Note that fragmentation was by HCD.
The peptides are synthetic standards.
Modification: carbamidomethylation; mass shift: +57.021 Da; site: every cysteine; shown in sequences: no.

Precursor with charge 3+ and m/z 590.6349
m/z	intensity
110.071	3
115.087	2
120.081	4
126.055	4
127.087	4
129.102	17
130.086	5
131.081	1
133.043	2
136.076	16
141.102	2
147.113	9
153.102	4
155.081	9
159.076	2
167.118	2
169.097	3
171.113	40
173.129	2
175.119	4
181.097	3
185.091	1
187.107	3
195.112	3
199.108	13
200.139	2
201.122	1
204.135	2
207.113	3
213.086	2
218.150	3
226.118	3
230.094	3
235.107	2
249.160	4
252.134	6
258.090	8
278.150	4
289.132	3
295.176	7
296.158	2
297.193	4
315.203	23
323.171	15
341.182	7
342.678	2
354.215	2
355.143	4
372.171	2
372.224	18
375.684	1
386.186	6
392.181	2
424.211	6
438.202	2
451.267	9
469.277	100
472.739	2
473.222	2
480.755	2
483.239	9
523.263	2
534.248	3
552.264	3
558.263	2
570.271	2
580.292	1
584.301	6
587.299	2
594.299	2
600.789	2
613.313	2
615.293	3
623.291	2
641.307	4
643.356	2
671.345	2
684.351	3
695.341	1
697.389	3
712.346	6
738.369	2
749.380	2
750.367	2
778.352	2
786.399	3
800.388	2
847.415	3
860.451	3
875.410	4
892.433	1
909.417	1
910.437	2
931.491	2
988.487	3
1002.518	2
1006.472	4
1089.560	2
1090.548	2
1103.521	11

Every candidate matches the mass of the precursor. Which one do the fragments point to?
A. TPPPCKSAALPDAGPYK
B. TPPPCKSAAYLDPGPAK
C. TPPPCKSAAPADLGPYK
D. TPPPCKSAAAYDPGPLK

Choice B (TPPPCKSAAYLDPGPAK). Matched fragment ions of the b and y series: 9 for A, 15 for B, 9 for C and 9 for D.

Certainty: 0.99
Assigned peaks:
| m/z | ion |
|---|---|
| 127.087 | internal-PG-CO |
| 129.102 | y1-H2O |
| 130.086 | y1-NH3 |
| 131.081 | internal-SA-CO |
| 133.043 | immonium C(cam) |
| 136.076 | immonium Y |
| 141.102 | internal-PA-CO |
| 147.113 | y1 |
| 155.081 | internal-PG |
| 159.076 | internal-SA |
| 167.118 | internal-PP-CO |
| 169.097 | internal-PA |
| 171.113 | a2 |
| 181.097 | b2-H2O |
| 185.091 | internal-DP-CO |
| 195.112 | internal-PP |
| 199.108 | b2 |
| 200.139 | y2-H2O |
| 201.122 | y2-NH3 |
| 207.113 | internal-AY-CO |
| 213.086 | internal-DP |
| 218.150 | y2 |
| 226.118 | internal-GPA |
| 230.094 | internal-PC-CO |
| 235.107 | internal-AY |
| 252.134 | internal-PGP |
| 258.090 | internal-PC |
| 278.150 | b3-H2O |
| 289.132 | internal-CK |
| 296.158 | b3 |
| 297.193 | y3-H2O |
| 315.203 | y3 |
| 323.171 | internal-PGPA |
| 354.215 | y4-H2O |
| 355.143 | internal-PPC |
| 372.224 | y4 |
| 375.684 | b7-H2O++ |
| 386.186 | internal-PCK |
| 392.181 | internal-YLD |
| 469.277 | y5 |
| 483.239 | internal-PPCK |
| 570.271 | internal-PPCKS |
| 580.292 | internal-PPPCK |
| 584.301 | y6 |
| 615.293 | internal-PCKSAA |
| 641.307 | internal-PPCKSA |
| 697.389 | y7 |
| 750.367 | b7-H2O |
| 786.399 | y15++ |
| 860.451 | y8 |
| 892.433 | b9-H2O |
| 910.437 | b9 |
| 931.491 | y9 |
| 1002.518 | y10 |
| 1089.560 | y11 |